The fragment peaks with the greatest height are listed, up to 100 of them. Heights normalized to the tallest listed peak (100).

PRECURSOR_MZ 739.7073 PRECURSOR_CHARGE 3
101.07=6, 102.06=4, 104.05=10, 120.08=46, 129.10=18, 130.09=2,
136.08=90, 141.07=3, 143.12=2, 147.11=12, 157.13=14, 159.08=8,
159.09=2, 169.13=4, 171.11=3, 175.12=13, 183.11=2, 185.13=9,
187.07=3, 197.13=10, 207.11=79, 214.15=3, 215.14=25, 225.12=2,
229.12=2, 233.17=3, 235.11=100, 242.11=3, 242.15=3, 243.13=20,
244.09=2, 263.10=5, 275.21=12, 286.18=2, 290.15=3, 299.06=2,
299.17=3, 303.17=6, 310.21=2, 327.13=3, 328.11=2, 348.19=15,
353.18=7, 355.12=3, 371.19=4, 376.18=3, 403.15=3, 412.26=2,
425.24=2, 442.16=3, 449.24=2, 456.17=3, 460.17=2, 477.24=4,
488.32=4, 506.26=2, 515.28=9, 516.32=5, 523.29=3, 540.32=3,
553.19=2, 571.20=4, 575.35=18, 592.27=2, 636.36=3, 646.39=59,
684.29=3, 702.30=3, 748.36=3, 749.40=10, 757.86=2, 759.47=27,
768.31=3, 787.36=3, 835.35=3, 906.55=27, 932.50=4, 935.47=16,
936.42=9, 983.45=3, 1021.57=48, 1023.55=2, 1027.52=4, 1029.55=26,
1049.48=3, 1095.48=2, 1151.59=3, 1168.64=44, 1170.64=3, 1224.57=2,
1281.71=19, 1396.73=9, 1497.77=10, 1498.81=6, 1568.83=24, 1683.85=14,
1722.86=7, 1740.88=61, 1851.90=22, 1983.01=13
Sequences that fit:
#1 YALEGN[Deamidated]ATDLFDFIASNVKK, high, 98%
PTMs: deamidation on N6 | Molecular formula: C101H153N23O33 | Theoretical neutral mass: 2216.1001 Da | Precursor error: -0.0 ppm | Explained intensity: 81% | Bond coverage: 18 of 19 | From protein: Phosphotransferase (Tb10.70.5800, Q38C41) | Residues: 121-140 | Measured neutral mass: 2216.100 Da
Annotated peaks: imm. E = 102.06, imm. F = 120.08, y1-H2O = 129.10, y1-NH3 = 130.09, imm. Y = 136.08, AS-H2O internal = 141.07, y1 = 147.11, AL-CO internal = 157.13, AS internal = 159.08, AL internal = 185.13, EG internal = 187.07, a2 = 207.11, LE-CO internal = 215.14, LE-H2O internal = 225.12, DL internal = 229.12, b2 = 235.11, LE internal = 243.13, GN[Deamidated]A internal = 244.09, FD internal = 263.10, y2 = 275.21, b3 = 348.19, ALEG internal = 371.19, DLF internal = 376.18, N[Deamidated]ATD internal = 403.15, a4 = 449.24, b4 = 477.24, y4 = 488.32, y5 = 575.35, y6 = 646.39, b7-H2O = 702.30, y13 2+ = 749.40, y7 = 759.47, y8 = 906.55, y17 2+ = 935.47, y9 = 1021.57, y19 2+ = 1027.52, b10 = 1049.48, y10-NH3 = 1151.59, y10 = 1168.64, y11 = 1281.71, y12 = 1396.73, y13 = 1497.77, y14 = 1568.83, y15 = 1683.85, y16-H2O = 1722.86, y16 = 1740.88, y17-H2O = 1851.90, y18 = 1983.01

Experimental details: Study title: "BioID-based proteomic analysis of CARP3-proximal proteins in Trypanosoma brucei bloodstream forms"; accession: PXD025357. Organism: Trypanosoma brucei. Protease used: trypsin. Which instrument? Q Exactive. The software merged each recognised isotope cluster into one peak at charge 1.